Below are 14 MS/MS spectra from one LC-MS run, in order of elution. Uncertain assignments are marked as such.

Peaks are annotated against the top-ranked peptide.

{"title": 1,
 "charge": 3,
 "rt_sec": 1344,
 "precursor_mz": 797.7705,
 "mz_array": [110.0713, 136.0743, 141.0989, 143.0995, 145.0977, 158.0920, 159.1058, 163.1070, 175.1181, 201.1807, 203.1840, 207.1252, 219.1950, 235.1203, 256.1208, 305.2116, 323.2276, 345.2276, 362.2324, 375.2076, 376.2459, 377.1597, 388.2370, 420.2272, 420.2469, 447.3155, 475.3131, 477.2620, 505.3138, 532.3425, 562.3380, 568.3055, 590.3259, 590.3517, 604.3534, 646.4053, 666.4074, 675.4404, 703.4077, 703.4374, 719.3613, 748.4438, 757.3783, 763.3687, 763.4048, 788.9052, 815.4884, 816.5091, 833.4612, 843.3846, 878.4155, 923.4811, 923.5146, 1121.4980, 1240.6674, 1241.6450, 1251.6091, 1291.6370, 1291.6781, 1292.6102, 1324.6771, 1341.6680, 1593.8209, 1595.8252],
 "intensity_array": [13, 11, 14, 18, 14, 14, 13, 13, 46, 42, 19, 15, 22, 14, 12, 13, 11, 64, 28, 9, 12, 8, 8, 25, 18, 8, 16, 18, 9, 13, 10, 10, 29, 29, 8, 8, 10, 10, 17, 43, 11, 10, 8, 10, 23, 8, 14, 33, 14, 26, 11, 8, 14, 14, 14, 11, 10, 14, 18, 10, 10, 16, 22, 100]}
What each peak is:
  175.1181 y1 +R
  666.4074 y5
  923.5146 y7 +QE
  1341.6680 y11
  420.2469 b1 +(+304.21)-N(+0.98)
  477.2620 b2 +G
  590.3517 b3 +L
  703.4374 b4 +L
  816.5091 b5 +L
  158.0920 y1-NH3
  675.4404 a4
  110.0713 imm(H)
  305.2116 whole tag
Interpretation: (+304.21)-N(+0.98)GLLLPHTTTDQELQHLR (very high, 99%)
Theoretical neutral mass: 2390.2861 Da | Precursor mass error: +1.5 ppm | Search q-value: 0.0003 | Protein: Eukaryotic translation initiation factor 6 (EIF6, A0A445D592) | Taxon: Arachis hypogaea | Neutral mass: 2390.290 Da | Residues whose order the peaks leave open: P6-H7, T8-D11, Q12-E13, L14-L17

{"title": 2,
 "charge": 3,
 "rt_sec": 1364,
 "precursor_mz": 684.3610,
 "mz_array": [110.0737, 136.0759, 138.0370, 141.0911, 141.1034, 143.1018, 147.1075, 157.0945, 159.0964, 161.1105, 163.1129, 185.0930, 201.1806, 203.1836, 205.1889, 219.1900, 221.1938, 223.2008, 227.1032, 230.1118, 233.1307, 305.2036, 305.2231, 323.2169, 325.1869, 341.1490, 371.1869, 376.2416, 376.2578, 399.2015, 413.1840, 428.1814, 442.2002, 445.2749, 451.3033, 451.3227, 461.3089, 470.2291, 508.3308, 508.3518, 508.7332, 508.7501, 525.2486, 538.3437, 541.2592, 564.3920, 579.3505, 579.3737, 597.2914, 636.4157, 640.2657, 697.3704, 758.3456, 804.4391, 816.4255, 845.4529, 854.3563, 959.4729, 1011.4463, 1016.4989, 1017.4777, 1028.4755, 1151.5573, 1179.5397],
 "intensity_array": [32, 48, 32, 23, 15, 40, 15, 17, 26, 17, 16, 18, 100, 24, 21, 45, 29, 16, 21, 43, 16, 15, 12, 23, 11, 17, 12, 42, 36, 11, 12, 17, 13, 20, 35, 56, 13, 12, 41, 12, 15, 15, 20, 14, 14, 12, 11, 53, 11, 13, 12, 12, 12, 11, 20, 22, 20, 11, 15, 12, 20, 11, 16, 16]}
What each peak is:
  451.3227 y1 +K(+304.21)
  508.3308 y2 +G
  579.3737 y3 +A
  230.1118 b2 +TQ
  1028.4755 b10
  413.1840 b4-H2O
  640.2657 b6-NH3
  854.3563 b8-H2O
  1011.4463 b10-NH3
Interpretation: TQSNPENTVGVLTMAGK(+304.21) (moderate, 75%)
Neutral mass: 2050.061 Da

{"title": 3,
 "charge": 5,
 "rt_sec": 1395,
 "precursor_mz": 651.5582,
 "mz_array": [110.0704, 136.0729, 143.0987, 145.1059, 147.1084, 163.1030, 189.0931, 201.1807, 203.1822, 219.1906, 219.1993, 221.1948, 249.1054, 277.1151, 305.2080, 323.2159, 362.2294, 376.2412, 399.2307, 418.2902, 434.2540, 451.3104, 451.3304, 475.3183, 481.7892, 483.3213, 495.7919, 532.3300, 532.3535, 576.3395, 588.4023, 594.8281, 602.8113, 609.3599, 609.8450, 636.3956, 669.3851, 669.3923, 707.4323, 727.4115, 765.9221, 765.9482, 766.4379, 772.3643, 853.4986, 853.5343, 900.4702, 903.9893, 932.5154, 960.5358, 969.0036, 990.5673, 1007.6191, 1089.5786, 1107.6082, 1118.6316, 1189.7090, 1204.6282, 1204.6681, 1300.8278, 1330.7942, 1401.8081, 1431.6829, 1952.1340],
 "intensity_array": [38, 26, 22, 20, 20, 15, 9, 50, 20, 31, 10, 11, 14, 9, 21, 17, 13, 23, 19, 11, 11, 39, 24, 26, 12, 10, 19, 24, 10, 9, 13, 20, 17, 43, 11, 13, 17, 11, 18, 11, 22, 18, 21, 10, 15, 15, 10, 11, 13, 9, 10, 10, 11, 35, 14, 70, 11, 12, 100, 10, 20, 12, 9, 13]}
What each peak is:
  451.3104 y1 +K(+304.21)
  1107.6082 y6
  1204.6681 y7 +P
  362.2294 b1 +(+304.21)-G
  475.3183 b2 +I
  588.4023 b3 +L
  853.5343 b5 +QH
  990.5673 b6 +H
  495.7919 b6++
  1118.6316 b7 +Q
  609.3599 b8++ +V
  1330.7942 b9 +I
  1401.8081 b10 +A
  765.9482 b11++ +E
  903.9893 b13++ +FE
  960.5358 y5-H2O
  1089.5786 y6-H2O
  110.0704 imm(H)
Interpretation: (+304.21)-GILQHHQVIAEFEEIPEENRQK(+304.21) isolated at M+1 (very high, 99%)
Theoretical neutral mass: 3251.7512 Da | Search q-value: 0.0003 | Neutral mass: 3252.755 Da (M+1 peak) | Residues whose order the peaks leave open: Q4-H5, F12-E13, E14-I15, E17-Q21

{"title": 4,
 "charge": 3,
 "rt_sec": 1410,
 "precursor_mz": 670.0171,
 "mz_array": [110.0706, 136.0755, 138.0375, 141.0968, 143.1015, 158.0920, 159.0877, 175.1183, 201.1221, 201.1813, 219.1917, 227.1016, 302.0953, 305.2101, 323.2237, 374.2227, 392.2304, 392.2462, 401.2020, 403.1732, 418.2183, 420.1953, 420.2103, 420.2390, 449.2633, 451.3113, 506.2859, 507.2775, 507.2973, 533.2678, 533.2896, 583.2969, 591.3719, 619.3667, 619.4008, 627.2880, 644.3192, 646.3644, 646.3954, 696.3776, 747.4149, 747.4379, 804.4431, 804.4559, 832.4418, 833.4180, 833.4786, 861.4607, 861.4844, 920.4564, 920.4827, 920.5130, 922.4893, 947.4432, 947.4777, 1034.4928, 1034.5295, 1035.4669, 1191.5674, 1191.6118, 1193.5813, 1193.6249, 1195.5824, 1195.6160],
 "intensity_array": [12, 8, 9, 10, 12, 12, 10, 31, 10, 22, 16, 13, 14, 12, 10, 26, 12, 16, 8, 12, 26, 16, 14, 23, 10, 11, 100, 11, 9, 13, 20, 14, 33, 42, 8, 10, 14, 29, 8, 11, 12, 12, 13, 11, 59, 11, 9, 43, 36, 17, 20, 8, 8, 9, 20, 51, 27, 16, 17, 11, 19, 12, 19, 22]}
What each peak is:
  175.1183 y1 +R
  420.1953 y3 +NM
  533.2896 y4 +I
  646.3644 y5 +I
  832.4418 y7 +GE
  947.4777 y8 +N(+0.98)
  1034.4928 y9 +S
  392.2462 b1 +(+304.21)-S
  449.2633 b2 +G
  506.2859 b3 +G
  619.3667 b4 +I
  747.4379 b5 +Q
  804.4559 b6 +G
  861.4844 b7 +G
  158.0920 y1-NH3
  403.1732 y3-NH3
  833.4786 a7
  201.1221 int. IS
Interpretation: (+304.21)-SGGIQGGISN(+0.98)GEIINMR (high, 90%)
Theoretical neutral mass: 2007.0362 Da | Precursor mass error: -3.3 ppm | Neutral mass: 2007.029 Da | Residues whose order the peaks leave open: G11-E12, N15-M16

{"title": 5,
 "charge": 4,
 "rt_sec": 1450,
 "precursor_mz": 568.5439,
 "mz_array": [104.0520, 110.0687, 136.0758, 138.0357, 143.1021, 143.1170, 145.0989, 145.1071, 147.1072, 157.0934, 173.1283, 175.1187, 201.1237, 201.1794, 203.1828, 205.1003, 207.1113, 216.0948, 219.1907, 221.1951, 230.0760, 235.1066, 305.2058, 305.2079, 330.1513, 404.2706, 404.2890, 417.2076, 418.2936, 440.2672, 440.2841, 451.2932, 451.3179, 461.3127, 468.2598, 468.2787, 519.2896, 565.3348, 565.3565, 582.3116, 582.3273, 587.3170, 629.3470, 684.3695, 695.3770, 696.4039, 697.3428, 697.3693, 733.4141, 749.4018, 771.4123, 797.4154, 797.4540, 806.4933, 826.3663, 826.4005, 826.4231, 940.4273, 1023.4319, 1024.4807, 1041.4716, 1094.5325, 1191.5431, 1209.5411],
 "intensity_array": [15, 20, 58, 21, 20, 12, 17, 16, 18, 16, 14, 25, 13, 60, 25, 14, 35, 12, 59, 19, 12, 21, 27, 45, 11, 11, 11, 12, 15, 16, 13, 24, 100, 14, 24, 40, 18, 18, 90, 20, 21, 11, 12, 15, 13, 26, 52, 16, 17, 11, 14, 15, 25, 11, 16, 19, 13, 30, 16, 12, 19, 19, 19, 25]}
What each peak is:
  451.3179 y1 +K(+304.21)
  565.3565 y2 +N
  696.4039 y3 +M
  797.4540 y4 +T
  468.2787 b1 +(+304.21)-Y
  582.3116 b2 +N
  697.3428 b3 +D
  826.4005 b4 +E
  940.4273 b5 +N
  1041.4716 b6 +T
  440.2841 a1
  104.0520 imm(M)
  136.0758 imm(Y)
Interpretation: (+304.21)-YNDENTVSFVTMNK(+304.21) isolated at M+1 (very high, 99%)
Theoretical neutral mass: 2269.1510 Da | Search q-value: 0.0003 | Neutral mass: 2270.146 Da (M+1 peak) | Residues whose order the peaks leave open: V7-V10

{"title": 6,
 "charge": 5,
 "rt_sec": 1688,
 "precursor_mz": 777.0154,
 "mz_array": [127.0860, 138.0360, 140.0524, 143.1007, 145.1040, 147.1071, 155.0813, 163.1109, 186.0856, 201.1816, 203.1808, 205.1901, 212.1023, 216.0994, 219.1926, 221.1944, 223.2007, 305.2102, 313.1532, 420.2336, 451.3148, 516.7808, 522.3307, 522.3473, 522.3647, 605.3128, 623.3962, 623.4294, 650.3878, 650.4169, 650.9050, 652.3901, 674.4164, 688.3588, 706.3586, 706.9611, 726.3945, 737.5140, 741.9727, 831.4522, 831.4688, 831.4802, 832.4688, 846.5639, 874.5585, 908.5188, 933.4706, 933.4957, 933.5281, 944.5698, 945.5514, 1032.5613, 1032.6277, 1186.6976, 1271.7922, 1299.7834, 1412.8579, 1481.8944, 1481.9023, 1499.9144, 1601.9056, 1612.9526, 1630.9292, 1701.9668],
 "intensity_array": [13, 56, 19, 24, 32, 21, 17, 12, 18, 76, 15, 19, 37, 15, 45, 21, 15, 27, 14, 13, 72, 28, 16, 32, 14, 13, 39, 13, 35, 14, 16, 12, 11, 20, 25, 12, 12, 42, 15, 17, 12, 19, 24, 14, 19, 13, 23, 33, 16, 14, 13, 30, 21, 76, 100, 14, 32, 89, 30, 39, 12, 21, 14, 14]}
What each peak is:
  451.3148 y1 +K(+304.21)
  522.3473 y2 +A
  623.3962 y3 +T
  737.5140 b1 +(+304.21)-K(+304.21)
  874.5585 b2 +H
  1032.6277 b4 +TG
  1186.6976 b6 +PG
  1299.7834 b7 +I
  650.3878 b7++
  1412.8579 b8 +L
  1499.9144 b9 +S
  1481.9023 b9-H2O
  846.5639 a2
  1271.7922 a7
  212.1023 int. GPG
  305.2102 whole tag
Interpretation: (+304.21)-K(+304.21)HTGPGILSM(+15.99)ANAGQNTNGSQFFIC(+57.02)TAK(+304.21) isolated at M+2 (low, 55%); alternatively (+304.21)-K(+304.21)HTGPGILSM(+15.99)ANAGQNTN(+0.98)GSQFFIC(+57.02)TAK(+304.21) isolated at M+1 (very low, 20%); alternatively (+304.21)-K(+304.21)HTGPGILSM(+15.99)AN(+0.98)AGQNTNGSQFFIC(+57.02)TAK(+304.21) isolated at M+1 (very low, 5%)
Deamidation and a 13C precursor both add about 1 Da.
Neutral mass: 3880.041 Da (M+2 peak)

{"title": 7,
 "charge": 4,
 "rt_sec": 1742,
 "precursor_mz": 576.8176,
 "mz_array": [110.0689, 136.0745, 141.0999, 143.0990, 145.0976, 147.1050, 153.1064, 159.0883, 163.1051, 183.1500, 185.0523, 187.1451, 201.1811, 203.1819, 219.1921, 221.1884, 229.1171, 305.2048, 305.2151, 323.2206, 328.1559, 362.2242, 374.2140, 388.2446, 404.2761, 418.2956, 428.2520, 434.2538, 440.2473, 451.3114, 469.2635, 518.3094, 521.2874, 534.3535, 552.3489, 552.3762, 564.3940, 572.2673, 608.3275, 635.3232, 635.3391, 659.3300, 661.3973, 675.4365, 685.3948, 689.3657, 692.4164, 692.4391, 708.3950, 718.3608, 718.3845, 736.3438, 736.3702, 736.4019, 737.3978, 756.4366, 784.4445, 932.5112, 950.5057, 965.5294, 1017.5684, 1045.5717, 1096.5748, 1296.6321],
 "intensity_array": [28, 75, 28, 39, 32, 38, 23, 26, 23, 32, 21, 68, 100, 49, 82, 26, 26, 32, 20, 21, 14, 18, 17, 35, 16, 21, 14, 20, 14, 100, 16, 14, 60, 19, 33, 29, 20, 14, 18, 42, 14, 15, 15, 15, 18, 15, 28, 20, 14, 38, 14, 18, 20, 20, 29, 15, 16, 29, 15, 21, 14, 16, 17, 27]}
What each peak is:
  451.3114 y1 +K(+304.21)
  552.3762 y2 +T
  756.4366 y4 +GM(+15.99)
  521.2874 b2 +(+304.21)-TN(+0.98)
  635.3232 b3 +N
  736.3702 b4 +T
  950.5057 b6 +LT
  534.3535 y2-H2O
  718.3608 b4-H2O
  932.5112 b6-H2O
  1045.5717 b7-H2O
Interpretation: (+304.21)-TN(+0.98)NTLTIIDSGIGM(+15.99)TK(+304.21) (moderate, 70%); alternatively (+304.21)-TNN(+0.98)TLTIIDSGIGM(+15.99)TK(+304.21) (very low, 5%)
Localization is not certain.
Neutral mass: 2303.241 Da

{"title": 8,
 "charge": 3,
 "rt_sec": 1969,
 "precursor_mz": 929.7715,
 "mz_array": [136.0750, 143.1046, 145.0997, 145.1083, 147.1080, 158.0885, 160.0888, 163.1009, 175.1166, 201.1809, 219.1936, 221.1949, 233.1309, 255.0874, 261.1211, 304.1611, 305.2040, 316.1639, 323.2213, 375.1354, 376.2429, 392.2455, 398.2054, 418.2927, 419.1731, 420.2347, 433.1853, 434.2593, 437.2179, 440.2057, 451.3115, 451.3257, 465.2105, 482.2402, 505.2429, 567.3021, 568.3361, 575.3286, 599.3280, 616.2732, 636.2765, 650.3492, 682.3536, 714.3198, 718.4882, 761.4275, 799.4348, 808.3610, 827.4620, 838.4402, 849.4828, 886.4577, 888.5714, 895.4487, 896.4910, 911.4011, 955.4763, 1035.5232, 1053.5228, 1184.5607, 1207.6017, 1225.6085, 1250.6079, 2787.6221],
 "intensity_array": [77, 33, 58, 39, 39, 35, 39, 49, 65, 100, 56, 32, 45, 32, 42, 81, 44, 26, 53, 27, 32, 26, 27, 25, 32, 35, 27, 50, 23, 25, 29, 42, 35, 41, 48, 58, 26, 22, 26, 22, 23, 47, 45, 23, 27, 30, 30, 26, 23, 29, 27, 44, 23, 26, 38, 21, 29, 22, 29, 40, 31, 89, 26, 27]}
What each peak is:
  175.1166 y1 +R
  160.0888 y3++ +GS
  482.2402 y4 +Y
  682.3536 y6 +SI
  838.4402 y8 +GV
  895.4487 y9 +G
  1053.5228 y11 +GT
  420.2347 b1 +(+304.21)-D
  567.3021 b2 +F
  955.4763 b5 +M(+15.99)IQ
  1184.5607 b8 +GGD
  158.0885 y1-NH3
  465.2105 y4-NH3
  1035.5232 y11-H2O
  392.2455 a1
  136.0750 imm(Y)
Interpretation: (+304.21)-DFM(+15.99)IQGGDFTEGNGTGGVSIYGSR isolated at M+2 (low, 60%); alternatively (+304.21)-DFM(+15.99)IQGGDFTEGN(+0.98)GTGGVSIYGSR isolated at M+1 (very low, 30%)
Deamidation and a 13C precursor both add about 1 Da.
Neutral mass: 2786.293 Da (M+2 peak)

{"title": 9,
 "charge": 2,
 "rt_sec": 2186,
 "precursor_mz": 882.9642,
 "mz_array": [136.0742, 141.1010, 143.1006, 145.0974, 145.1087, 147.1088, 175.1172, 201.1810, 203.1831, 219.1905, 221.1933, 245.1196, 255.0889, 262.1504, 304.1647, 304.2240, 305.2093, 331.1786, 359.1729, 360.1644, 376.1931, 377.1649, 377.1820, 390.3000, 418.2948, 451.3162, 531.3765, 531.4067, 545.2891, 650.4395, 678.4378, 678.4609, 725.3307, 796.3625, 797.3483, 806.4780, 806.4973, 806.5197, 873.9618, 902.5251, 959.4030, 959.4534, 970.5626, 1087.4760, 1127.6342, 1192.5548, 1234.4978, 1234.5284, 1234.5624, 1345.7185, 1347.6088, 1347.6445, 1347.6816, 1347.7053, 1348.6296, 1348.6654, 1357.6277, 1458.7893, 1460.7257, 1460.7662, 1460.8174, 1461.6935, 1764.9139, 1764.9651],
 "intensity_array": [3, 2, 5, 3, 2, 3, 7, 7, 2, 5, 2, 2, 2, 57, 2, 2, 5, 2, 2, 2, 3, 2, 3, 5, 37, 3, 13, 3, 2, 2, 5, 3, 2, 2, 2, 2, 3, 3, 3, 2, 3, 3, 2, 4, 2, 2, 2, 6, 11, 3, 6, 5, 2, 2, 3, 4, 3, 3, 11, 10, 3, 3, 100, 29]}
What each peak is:
  175.1172 y1 +R
  262.1504 y2 +S
  377.1820 y3 +N(+0.98)
  725.3307 y6 +SFN
  796.3625 y7 +A
  959.4030 y8 +Y
  1087.4760 y9 +Q
  1234.5624 y10 +F
  1347.6445 y11 +I
  418.2948 b1 +(+304.21)-L
  531.3765 b2 +I
  678.4378 b3 +F
  806.4973 b4 +Q
  1127.6342 b7 +YAS
  245.1196 y2-NH3
  359.1729 y3-H2O
  390.3000 a1
  873.9618 parent-H2O++
  1764.9139 parent
  136.0742 imm(Y)
  305.2093 whole tag
Interpretation: (+304.21)-LIFQYASFNN(+0.98)SR (high, 90%); alternatively (+304.21)-LIFQYASFN(+0.98)NSR (very low, 10%)
Localization is not certain.
Theoretical neutral mass: 1763.9149 Da | Precursor mass error: -0.6 ppm | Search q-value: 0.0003 | Neutral mass: 1763.914 Da | Residues whose order the peaks leave open: F8-N9

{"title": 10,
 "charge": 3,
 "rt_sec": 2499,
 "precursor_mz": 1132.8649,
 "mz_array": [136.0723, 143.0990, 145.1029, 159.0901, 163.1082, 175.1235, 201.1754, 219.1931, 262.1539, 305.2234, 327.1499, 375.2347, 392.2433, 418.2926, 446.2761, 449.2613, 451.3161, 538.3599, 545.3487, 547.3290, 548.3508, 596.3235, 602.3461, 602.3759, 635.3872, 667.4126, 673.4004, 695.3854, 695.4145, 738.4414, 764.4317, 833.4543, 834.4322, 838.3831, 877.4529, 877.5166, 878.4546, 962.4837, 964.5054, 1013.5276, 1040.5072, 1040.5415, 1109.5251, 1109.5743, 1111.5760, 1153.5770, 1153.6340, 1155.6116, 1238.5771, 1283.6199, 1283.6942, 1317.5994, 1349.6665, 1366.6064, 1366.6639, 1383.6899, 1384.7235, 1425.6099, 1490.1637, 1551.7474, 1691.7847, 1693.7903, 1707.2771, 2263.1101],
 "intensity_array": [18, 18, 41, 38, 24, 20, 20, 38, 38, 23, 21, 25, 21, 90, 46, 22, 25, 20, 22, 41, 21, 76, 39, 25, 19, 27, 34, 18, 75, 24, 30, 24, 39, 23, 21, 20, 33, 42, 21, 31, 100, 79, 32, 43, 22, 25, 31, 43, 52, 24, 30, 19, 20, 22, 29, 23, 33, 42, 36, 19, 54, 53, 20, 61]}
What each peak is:
  262.1539 y2 +SR
  375.2347 y3 +L
  446.2761 y4 +A
  545.3487 y5 +V
  673.4004 y7 +AG
  962.4837 y9 +EC(+57.02)
  1109.5251 y10 +F
  1238.5771 y11 +E
  1366.6639 y12 +Q
  1691.7847 y15 +PNN
  1317.5994 y23++
  1425.6099 y25++ +SE
  1490.1637 y26++ +E
  418.2926 b1 +(+304.21)-I
  547.3290 b2 +E
  877.4529 b6
  1040.5072 b7 +Y
  159.0901 imm(W)
Interpretation: (+304.21)-IESEGGYIETWNPNNQEFEC(+57.02)AGVALSR with a sodium ion in place of a proton (+21.982 Da); the site is not settled (low, 45%); alternatively (+304.21)-LESEGGYIETWNPNNQEFEC(+57.02)AGVALSR and a sodium ion in place of a proton (+21.982 Da), position not fixed by the fragments (low, 45%)
The sequence fits with Ile and with Leu.
Neutral mass: 3395.573 Da

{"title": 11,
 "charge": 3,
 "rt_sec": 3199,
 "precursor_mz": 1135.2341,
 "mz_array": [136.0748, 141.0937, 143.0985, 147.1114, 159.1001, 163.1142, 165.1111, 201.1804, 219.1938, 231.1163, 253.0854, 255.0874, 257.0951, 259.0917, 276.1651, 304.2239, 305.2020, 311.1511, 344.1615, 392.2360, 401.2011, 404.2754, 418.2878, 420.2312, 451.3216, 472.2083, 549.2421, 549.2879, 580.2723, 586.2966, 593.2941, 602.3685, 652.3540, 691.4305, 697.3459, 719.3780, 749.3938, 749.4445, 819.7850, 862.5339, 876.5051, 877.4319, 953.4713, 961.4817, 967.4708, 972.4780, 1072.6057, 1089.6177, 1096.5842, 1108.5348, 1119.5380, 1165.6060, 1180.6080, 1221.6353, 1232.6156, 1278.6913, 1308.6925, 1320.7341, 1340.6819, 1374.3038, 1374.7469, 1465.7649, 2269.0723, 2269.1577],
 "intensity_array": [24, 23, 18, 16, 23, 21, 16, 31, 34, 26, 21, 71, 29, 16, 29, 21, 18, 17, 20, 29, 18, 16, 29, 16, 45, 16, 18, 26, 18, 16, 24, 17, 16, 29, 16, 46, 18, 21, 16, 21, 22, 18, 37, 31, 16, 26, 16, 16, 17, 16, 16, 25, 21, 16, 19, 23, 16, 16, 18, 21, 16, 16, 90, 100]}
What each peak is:
  276.1651 y2 +TR
  719.3780 y7
  953.4713 y9 +SF
  1180.6080 y11 +QV
  1119.5380 y21++
  691.4305 b4
  876.5051 b6 +NA
  1165.6060 b9 +MSA
  1278.6913 b10 +L
Interpretation: (+304.21)-ISSVNAMSALC(+57.02)EATGANIQQVSFAVGTDTR isolated at M+1 (moderate, 80%)
Neutral mass: 3402.680 Da (M+1 peak)

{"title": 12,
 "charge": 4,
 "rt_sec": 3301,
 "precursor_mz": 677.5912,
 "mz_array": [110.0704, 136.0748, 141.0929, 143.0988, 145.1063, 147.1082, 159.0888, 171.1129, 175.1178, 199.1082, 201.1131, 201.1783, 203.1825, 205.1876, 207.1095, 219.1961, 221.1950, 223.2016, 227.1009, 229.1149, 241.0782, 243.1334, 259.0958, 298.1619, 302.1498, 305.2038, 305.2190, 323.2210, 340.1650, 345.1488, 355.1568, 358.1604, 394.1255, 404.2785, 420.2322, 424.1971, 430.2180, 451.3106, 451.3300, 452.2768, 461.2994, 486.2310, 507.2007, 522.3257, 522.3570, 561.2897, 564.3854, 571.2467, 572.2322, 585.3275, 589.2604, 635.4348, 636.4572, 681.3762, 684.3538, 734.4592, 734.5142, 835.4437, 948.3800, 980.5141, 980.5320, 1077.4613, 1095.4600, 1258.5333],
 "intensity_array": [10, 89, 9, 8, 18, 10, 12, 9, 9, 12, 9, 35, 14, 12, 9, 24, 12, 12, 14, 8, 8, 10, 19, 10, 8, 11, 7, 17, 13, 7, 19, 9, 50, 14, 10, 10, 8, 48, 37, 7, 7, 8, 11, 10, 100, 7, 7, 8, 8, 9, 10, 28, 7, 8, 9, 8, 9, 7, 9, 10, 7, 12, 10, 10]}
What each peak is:
  451.3106 y1 +K(+304.21)
  522.3570 y2 +A
  635.4348 y3 +I
  734.5142 y4 +V
  394.1255 b3 +YDD
  507.2007 b4 +L
  948.3800 b8
  1095.4600 b9 +F
  1258.5333 b10 +Y
  1077.4613 b9-H2O
  358.1604 int. EEV
  589.2604 int. PEQSF
  136.0748 imm(Y)
Interpretation: YDDLPEQSFYMVGGIEEVIAK(+304.21) (high, 90%)
Theoretical neutral mass: 2706.3405 Da | Precursor mass error: -1.8 ppm | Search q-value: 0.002 | Neutral mass: 2706.336 Da | Residues whose order the peaks leave open: Y1-D3, P5-S8, M11-E17

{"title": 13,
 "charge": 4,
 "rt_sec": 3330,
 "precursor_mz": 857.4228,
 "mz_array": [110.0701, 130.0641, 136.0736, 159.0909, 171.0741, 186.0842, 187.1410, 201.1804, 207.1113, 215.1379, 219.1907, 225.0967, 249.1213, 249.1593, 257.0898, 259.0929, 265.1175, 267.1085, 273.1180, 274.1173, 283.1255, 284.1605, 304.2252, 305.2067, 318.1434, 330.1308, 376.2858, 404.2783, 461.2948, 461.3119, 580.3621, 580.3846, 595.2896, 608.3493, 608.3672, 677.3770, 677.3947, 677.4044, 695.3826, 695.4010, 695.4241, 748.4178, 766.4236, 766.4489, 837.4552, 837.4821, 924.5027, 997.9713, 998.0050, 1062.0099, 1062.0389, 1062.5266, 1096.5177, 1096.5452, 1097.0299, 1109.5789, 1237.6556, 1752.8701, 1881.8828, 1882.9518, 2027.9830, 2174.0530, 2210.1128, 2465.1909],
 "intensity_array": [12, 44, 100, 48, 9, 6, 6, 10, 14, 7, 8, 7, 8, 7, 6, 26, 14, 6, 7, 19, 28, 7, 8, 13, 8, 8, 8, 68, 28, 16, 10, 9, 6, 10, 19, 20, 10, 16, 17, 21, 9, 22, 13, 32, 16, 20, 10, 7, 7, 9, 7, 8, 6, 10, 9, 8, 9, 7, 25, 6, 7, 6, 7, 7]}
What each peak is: no assignments
Interpretation: no reliable match
Neutral mass: 3425.662 Da

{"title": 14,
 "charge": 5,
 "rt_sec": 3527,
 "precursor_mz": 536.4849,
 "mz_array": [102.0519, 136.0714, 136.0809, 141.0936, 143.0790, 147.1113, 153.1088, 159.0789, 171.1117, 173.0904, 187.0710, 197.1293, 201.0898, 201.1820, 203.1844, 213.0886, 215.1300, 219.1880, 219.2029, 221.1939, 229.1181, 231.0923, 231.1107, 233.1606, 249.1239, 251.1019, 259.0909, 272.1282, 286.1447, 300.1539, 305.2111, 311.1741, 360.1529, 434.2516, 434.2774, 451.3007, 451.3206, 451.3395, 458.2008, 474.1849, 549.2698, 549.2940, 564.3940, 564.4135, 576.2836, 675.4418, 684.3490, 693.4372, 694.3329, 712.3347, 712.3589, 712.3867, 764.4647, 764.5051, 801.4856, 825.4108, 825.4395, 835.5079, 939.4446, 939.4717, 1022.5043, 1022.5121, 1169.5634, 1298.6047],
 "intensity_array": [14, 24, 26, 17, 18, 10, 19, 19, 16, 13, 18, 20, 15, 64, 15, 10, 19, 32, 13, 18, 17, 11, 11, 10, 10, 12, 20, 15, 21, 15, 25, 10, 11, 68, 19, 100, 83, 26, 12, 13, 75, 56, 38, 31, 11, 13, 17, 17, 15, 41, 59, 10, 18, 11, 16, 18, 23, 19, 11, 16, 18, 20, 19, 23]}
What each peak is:
  451.3206 y1 +K(+304.21)
  564.3940 y2 +L
  693.4372 y3 +E
  835.5079 y5 +AA
  434.2516 b1 +(+304.21)-E
  712.3347 b3 +N(+0.98)Y
  825.4395 b4 +L
  939.4717 b5 +N
  1169.5634 b7 +TE
  1298.6047 b8 +E
  675.4418 y3-H2O
  694.3329 b3-H2O
  1022.5121 b6-H2O
  684.3490 a3
  300.1539 int. IDA
  305.2111 whole tag
Interpretation: (+304.21)-EN(+0.98)YLNTEEFIDAVAAELK(+304.21) (very high, 99%)
Theoretical neutral mass: 2677.3948 Da | Precursor mass error: -2.5 ppm | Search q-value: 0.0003 | Protein: Isocitrate dehydrogenase [NADP] (Ahy_A07g032256, A0A444YCA5) | Taxon: Arachis hypogaea | Neutral mass: 2677.388 Da | Residues whose order the peaks leave open: N2-Y3, T6-E7, F9-V13

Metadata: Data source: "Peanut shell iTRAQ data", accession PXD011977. In terms of species, the sample is from Arachis hypogaea. Proteins were digested with trypsin. The data come from TripleTOF 5600.